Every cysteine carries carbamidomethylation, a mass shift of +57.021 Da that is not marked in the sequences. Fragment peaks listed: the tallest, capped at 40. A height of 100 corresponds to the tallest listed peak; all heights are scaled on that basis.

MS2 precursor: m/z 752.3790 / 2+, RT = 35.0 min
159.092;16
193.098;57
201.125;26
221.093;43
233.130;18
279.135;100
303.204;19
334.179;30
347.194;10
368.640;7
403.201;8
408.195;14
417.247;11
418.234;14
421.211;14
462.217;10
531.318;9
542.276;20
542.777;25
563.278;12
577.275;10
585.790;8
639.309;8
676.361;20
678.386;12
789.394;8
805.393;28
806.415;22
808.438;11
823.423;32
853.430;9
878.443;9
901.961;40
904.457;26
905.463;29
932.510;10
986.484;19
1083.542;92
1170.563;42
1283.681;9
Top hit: GYLSPYFITN[Deamidated]AEK (confidence 0.99)
Mods: deamidation on N10; Monoisotopic mass: 1502.7293 Da; Bond coverage: 9 of 12; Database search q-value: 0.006; Order not shown by the fragments: G1-Y2, A11-K13
Ions assigned: y3 = 347.194 | y4 = 462.217 | y5 = 563.278 | y6 = 676.361 | y7 = 823.423 | y8 = 986.484 | y9 = 1083.542 | y9(2+) = 542.276 | y10 = 1170.563 | y10(2+) = 585.790 | b2 = 221.093 | b3 = 334.179 | b4 = 421.211 | y7-H2O = 805.393 | y10-NH3(2+) = 577.275 | b4-H2O = 403.201 | a2 = 193.098 | int. LS = 201.125 | int. PYF = 408.195 | y9(2+) 13C = 542.777

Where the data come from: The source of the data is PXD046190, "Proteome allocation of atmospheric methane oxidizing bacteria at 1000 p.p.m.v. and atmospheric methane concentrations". The study's record names Methylocystis rosea SV97 and Methylocapsa palsarum. Recorded for this sample: strain: MG08; material: cells from filter culture. For digestion, trypsin was used. Tandem mass spectra were obtained on Orbitrap Exploris 480 by means of HCD fragmentation.